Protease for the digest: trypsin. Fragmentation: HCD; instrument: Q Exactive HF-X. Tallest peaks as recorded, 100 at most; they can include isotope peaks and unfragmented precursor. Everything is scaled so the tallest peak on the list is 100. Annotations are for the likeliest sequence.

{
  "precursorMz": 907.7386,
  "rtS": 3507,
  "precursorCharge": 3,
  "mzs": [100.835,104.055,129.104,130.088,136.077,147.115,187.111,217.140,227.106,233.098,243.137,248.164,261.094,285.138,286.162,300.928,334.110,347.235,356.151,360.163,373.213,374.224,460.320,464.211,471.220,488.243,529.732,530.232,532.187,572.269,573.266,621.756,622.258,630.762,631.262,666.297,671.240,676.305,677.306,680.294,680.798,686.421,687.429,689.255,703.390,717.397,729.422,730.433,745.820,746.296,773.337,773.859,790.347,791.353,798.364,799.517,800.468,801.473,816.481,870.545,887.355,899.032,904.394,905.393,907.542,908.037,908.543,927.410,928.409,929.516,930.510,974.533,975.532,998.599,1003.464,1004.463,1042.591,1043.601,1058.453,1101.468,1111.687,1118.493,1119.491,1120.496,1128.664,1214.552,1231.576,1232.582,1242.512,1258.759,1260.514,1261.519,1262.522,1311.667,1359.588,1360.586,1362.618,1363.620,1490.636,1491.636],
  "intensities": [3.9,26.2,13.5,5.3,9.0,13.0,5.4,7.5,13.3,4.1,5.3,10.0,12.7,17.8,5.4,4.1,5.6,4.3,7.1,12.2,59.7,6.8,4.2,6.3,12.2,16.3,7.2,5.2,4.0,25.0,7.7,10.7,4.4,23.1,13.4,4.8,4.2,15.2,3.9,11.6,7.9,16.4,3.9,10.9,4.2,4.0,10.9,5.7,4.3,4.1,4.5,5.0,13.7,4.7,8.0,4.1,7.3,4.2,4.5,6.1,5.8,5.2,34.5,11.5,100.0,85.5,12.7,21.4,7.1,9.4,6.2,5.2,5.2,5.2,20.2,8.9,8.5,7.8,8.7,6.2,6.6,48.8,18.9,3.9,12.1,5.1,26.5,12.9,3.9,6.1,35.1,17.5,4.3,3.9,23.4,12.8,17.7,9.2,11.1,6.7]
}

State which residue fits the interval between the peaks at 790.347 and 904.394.
The two peaks differ by 114.047; this matches asparagine (N), residue mass 114.043.

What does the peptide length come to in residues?
It contains 23 residues.

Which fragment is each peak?
147.12: y(1), 373.21: y(3), 187.11: y(3)^2+, 488.24: y(4), 676.31: y(6), 790.35: y(7), 904.39: y(8), 1003.46: y(9), 1118.49: y(10), 1231.58: y(11), 1362.62: y(12), 285.14: b(2), 471.22: b(3), 572.27: b(4), 798.36: b(6), 927.41: b(7), 464.21: b(7)^2+, 1058.45: b(8), 529.73: b(8)^2+, 1260.51: b(10), 630.76: b(10)^2+, 1359.59: b(11), 680.29: b(11)^2+, 1490.64: b(12), 745.82: b(12)^2+, 129.10: y(1)-H2O, 130.09: y(1)-NH3, 1101.47: y(10)-NH3, 1214.55: y(11)-NH3, 227.11: b(3)-H2O^2+, 1242.51: b(10)-H2O, 621.76: b(10)-H2O^2+, 233.10: int(EM-CO), 261.09: int(EM), 334.11: int(MSD), 356.15: int(PEE), 360.16: int(MLD), 689.26: int(PEEMSD), 104.06: M immonium, 530.23: b(8)^2+ iso1, 622.26: b(10)-H2O^2+ iso1, 631.26: b(10)^2+ iso1, 677.31: y(6) iso1, 680.80: b(11)^2+ iso1, 791.35: y(7) iso1, 905.39: y(8) iso1, 928.41: b(7) iso1, 1004.46: y(9) iso1, 1119.49: y(10) iso1, 1120.50: y(10) iso2, 1232.58: y(11) iso1, 1261.52: b(10) iso1, 1262.52: b(10) iso2, 1360.59: b(11) iso1, 1363.62: y(12) iso1, 1491.64: b(12) iso1

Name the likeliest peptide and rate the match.
FHWTPEEMSDVMLDVNNGMDPEK
P(correct): 99%
Likely co-fragmented peptide: KINEAFLQALPELVTK, 2+, precursor 907.54. Ions: 248.16: y(2), 347.24: y(3), 460.32: y(4), 686.42: y(6), 703.39: b(6), 870.55: y(8), 998.60: y(9), 1111.69: y(10), 1258.76: y(11)